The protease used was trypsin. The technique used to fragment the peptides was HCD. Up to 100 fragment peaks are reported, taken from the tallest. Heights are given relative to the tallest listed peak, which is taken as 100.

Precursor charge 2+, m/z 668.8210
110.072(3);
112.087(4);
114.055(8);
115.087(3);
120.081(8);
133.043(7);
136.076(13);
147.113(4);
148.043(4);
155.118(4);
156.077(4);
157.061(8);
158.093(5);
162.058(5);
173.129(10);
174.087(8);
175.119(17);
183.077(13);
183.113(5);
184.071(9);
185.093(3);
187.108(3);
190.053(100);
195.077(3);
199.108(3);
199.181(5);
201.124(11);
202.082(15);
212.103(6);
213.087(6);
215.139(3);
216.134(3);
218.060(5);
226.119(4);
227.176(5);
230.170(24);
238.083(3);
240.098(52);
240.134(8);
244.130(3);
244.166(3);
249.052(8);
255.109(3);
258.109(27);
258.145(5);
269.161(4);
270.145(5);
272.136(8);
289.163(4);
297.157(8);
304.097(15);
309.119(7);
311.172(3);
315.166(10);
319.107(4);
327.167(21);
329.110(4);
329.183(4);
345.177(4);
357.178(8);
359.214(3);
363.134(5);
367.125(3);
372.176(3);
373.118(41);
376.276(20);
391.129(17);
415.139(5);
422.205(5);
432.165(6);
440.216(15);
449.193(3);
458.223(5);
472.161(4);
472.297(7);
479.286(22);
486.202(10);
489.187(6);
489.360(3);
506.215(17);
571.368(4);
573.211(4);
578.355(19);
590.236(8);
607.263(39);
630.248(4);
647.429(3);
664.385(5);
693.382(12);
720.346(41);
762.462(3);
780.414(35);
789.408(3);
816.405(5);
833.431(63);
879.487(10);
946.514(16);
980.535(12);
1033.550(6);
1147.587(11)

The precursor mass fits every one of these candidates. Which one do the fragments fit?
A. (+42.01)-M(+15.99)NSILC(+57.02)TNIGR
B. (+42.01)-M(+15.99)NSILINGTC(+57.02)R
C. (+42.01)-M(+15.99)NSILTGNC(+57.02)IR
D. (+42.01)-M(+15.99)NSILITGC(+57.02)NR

D, which is (+42.01)-M(+15.99)NSILITGC(+57.02)NR. b and y ions that find a matching peak: 9 for A, 10 for B, 9 for C and 13 for D.

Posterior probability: 99%
Annotated peaks:
y_1: 175.119
y_2: 289.163
y_3: 449.193
y_4: 506.215
y_5: 607.263
y_6: 720.346
y_7: 833.431
y_8: 946.514
y_9: 1033.550
y_10: 1147.587
b_1: 190.053
b_2: 304.097
b_3: 391.129
y_1-NH3: 158.093
y_2-NH3: 272.136
y_3-NH3: 432.165
y_4-NH3: 489.187
y_5-NH3: 590.236
y_7-NH3: 816.405
b_2-CH4SO: 240.098
b_3-H2O: 373.118
b_4-CH4SO: 440.216
b_4-H2O: 486.202
a_1: 162.058
a_3: 363.134
int SI-CO: 173.129
int NS-CO: 174.087
int SI-H2O: 183.113
int NS-H2O: 184.071
int IL-CO: 199.181
int SI: 201.124
int NS: 202.082
int IT: 215.139
int GC(+57.02): 218.060
int IL: 227.176
int NSI-H2O: 297.157
int NSI: 315.166
int TGC(+57.02): 319.107
immonium R-NH3: 112.087
immonium C(cam): 133.043